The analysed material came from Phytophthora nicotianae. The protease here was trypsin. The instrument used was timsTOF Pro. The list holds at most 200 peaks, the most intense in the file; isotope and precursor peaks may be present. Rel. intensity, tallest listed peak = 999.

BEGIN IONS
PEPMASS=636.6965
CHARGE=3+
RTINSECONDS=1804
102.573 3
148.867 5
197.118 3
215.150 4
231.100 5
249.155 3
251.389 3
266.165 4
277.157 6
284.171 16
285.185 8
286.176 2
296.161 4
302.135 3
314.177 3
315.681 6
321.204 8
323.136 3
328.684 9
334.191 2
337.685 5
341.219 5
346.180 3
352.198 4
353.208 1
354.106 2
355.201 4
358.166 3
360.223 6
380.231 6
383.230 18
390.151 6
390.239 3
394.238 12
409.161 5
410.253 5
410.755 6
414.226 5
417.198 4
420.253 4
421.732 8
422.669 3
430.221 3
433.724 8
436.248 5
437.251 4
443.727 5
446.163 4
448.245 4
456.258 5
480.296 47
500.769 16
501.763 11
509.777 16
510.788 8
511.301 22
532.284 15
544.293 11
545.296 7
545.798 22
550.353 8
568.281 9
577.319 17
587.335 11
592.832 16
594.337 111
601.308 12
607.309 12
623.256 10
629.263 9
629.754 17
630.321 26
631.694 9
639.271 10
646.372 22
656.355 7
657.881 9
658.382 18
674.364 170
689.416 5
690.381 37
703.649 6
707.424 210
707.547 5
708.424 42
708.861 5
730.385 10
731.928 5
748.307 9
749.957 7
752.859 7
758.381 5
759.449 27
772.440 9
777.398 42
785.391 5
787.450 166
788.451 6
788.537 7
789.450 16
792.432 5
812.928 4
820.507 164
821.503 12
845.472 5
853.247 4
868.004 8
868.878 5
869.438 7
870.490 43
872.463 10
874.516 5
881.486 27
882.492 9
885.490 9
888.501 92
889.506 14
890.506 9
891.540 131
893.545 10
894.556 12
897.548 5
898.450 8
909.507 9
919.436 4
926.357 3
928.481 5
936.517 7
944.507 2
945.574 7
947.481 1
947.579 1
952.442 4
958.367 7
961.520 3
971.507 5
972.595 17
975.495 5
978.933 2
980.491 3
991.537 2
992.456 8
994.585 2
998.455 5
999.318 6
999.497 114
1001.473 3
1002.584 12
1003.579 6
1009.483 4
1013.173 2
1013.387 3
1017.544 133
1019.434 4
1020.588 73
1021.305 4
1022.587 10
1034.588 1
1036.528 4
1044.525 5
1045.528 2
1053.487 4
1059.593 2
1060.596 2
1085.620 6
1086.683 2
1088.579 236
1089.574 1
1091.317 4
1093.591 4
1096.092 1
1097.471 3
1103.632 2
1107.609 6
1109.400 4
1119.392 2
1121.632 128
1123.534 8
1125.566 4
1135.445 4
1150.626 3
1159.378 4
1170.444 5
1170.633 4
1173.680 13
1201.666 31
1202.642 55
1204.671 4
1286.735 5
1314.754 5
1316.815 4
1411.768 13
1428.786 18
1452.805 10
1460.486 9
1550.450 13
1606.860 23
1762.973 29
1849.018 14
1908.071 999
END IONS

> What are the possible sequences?
RPGVTYITEALLNPVHK, confident, 99%

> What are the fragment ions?
- 1908.071: p
- 1088.579: b10
- 707.424: y6
- 674.364: b6
- 787.450: b7
- 820.507: y7
- 1017.544: b9
- 891.540: y8
- 1121.632: y10
- 594.337: y5
- 888.501: b8
- 1020.588: y9
- 480.296: y4
- 870.490: b8-H2O
- 708.424: y6 13C
- 690.381: y12-H2O^2
- 1201.666: b11
- 759.449: a7
- 881.486: b16^2
- 646.372: a6
- 511.301: b5
- 1428.786: b13
- 577.319: y5-NH3
- 284.171: y2
- 500.769: b9-NH3^2
- 889.506: b8 13C
- 1411.768: b13-NH3
- 1002.584: y9-H2O
- 821.503: y7 13C
- 657.881: b12^2
- 328.684: b6-H2O^2
- 890.506: b8 13C2
- 656.355: b6-H2O
- 788.451: b7 13C
- 277.157: internal-YI
- 410.755: y7^2
- 1003.579: y9-H2O 13C
- 410.253: b4
- 1314.754: b12
- 874.516: y8-NH3
- 231.100: internal-TE
- 341.219: internal-LLN
- 337.685: b6^2
- 355.201: internal-PGVT
- 302.135: internal-TEA
- 197.118: b4-NH3^2
- 334.191: internal-PVH
- 1103.632: y10-H2O
- 1089.574: b10 13C